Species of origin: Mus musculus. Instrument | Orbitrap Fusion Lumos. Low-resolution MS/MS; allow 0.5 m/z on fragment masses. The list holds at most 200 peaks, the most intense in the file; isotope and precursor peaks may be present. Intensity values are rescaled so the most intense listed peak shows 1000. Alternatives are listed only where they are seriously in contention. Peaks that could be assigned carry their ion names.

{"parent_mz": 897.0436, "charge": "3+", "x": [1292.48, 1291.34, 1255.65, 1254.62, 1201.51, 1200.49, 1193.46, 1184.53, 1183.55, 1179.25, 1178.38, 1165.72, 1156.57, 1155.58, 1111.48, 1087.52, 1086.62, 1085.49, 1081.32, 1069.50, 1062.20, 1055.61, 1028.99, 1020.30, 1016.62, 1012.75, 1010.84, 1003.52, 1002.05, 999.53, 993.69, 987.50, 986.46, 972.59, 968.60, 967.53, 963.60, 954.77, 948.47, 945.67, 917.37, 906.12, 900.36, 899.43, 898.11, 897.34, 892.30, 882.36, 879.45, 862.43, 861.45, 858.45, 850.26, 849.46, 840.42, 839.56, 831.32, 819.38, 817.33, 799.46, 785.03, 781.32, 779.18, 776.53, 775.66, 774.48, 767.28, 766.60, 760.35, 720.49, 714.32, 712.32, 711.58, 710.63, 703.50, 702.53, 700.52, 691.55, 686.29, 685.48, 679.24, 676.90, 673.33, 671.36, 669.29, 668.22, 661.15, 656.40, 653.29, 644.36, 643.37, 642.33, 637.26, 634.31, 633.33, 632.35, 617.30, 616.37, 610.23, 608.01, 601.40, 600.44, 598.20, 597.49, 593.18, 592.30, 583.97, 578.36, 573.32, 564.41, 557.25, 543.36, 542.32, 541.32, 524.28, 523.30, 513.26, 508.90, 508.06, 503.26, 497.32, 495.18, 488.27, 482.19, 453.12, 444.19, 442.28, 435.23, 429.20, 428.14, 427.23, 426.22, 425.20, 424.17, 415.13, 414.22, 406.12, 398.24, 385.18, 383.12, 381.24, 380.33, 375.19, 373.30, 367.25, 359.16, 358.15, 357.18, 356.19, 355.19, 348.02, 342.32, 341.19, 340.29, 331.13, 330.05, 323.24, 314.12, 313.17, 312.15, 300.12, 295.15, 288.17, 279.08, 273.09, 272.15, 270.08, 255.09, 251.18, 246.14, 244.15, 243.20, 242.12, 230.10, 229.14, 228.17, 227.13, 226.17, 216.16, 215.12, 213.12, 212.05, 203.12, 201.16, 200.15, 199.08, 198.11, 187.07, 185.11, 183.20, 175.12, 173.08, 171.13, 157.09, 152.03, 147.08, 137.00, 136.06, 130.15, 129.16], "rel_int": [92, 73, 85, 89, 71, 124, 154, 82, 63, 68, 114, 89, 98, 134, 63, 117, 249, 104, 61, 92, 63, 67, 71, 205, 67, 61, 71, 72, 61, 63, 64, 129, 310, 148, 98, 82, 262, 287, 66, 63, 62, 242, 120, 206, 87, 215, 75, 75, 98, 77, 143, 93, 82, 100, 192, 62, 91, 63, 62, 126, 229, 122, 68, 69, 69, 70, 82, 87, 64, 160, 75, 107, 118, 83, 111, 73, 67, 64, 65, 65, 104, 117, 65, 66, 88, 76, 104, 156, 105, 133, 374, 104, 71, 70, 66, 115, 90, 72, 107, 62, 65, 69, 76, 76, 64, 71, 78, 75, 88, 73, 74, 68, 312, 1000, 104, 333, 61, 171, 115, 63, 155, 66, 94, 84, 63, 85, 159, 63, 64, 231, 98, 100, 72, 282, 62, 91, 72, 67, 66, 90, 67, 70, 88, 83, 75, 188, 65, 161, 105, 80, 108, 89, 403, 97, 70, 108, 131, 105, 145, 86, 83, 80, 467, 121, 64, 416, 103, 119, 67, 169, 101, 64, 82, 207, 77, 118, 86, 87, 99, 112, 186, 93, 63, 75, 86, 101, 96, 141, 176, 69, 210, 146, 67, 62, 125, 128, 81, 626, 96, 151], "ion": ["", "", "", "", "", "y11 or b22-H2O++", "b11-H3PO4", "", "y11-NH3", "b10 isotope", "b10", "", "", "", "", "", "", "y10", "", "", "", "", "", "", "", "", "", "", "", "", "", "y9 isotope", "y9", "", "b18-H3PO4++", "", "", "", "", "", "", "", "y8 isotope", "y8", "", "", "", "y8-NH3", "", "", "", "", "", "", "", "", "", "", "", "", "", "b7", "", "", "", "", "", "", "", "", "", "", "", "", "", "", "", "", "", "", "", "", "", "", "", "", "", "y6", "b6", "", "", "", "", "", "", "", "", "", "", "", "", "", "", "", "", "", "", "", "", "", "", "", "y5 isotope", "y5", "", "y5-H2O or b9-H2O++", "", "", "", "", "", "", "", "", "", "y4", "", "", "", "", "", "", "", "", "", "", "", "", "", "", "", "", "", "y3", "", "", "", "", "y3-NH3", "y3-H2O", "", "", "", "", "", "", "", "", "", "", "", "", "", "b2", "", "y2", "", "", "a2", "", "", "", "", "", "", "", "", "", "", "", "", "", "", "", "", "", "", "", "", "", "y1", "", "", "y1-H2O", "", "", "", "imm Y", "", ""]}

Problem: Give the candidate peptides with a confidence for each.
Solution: YDSDGDKS(ph)DDLVVDVSNEDPATPR (fairly high); alternatively YDS(ph)DGDKSDDLVVDVSNEDPATPR (very low)

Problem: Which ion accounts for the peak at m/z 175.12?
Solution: The peak at m/z 175.12 is y1: the last residue (R), charge 1+.